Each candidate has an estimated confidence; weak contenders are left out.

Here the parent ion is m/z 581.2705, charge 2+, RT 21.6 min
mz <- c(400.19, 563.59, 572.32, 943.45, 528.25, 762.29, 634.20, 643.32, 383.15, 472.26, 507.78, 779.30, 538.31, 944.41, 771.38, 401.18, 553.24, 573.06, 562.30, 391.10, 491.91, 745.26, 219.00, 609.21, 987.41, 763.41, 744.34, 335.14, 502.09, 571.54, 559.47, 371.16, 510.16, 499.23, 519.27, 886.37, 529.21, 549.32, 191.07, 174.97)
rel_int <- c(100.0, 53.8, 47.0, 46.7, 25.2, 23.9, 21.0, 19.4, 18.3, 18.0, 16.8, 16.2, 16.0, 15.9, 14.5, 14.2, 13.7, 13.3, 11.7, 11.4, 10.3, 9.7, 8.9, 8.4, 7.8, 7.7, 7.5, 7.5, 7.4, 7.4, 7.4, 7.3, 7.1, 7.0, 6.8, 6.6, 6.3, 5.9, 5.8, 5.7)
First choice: FAGDQDQPQR
Estimated probability: 0.99
Elemental formula: C48H72N16O18
Error: +4.6 ppm
Matched intensity: 74%
Bonds covered: 8 of 9
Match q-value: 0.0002
Residues whose order the peaks leave open: P8-Q9
Ion assignments:
y3 400.19
p-H2O(2+) 572.32
y8 943.45
y4 528.25
b7 762.29
b6 634.20
y5 643.32
y3-NH3 383.15
y8(2+) 472.26
y9(2+) 507.78
y8 M+1 944.41
y6 771.38
y3 M+1 401.18
p-NH3(2+) 573.06
b4 391.10
b7-NH3 745.26
b2 219.00
b9 987.41
b7 M+1 763.41
b7-H2O 744.34
b5-NH3 502.09
y4-H2O 510.16
b5 519.27
y7 886.37
y4 M+1 529.21
a2 191.07
y1 174.97

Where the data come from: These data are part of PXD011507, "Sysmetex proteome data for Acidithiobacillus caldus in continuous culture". Sample source (organism): Acidithiobacillus caldus. Sample details: strain: DSM 8584; genome: GCF_000175575.2; setting: axenic continuous culture, 38 °C; medium: Mackintosh basal salt medium with 5 mM potassium tetrathionate, pH 2.0. The proteins underwent trypsin digestion. Precursors were fragmented using CID; instrument: LTQ Orbitrap Elite. Fragment m/z values are accurate only to about 0.5.